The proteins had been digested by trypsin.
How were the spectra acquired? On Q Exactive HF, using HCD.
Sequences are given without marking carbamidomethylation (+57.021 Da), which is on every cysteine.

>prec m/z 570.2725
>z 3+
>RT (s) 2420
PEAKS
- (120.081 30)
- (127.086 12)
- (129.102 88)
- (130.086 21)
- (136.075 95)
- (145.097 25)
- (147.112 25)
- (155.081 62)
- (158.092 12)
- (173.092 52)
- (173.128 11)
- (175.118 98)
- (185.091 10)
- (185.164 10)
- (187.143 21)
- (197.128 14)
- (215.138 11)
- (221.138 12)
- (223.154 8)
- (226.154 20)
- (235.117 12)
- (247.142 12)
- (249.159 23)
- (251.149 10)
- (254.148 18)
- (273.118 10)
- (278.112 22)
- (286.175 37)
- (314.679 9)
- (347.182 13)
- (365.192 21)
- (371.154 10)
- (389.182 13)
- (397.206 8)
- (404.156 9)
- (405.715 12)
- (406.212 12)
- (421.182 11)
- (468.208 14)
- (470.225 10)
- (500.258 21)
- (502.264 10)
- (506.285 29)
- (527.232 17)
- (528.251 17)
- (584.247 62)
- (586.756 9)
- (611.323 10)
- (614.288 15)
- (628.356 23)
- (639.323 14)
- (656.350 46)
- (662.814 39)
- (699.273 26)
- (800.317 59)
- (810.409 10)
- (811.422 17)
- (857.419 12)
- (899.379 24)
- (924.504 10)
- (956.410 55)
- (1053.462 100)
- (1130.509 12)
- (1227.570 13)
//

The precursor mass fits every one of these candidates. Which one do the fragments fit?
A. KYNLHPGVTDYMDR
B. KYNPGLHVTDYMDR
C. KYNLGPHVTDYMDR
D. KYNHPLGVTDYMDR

Which one? A, KYNLHPGVTDYMDR. Matches among the b and y ions: 12 for A, 8 for B, 8 for C and 9 for D.

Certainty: 99%
Ions assigned: y9 1053.46 | y1 175.12 | Imm-Y 136.08 | y4 584.25 | internal-PG 155.08 | y6 800.32 | y8 956.41 | b5 656.35 | y5 699.27 | y7 899.38 | a5 628.36 | internal-YN 278.11 | internal-NLH 365.19 | internal-PGV 254.15 | internal-YNLH 528.25 | y9^2 527.23 | b5-NH3 639.32 | b3-NH3 389.18 | internal-HP 235.12 | b3 406.21 | b7^2 405.72 | y1-NH3 158.09 | internal-PG-CO 127.09 | y3 421.18 | b4-NH3 502.26 | internal-LH 251.15 | y2-NH3 273.12 | internal-PGVTD 470.23 | y10-H2O^2 586.76 | y3-NH3 404.16 | b7-NH3^2 397.21 | internal-LH-CO 223.15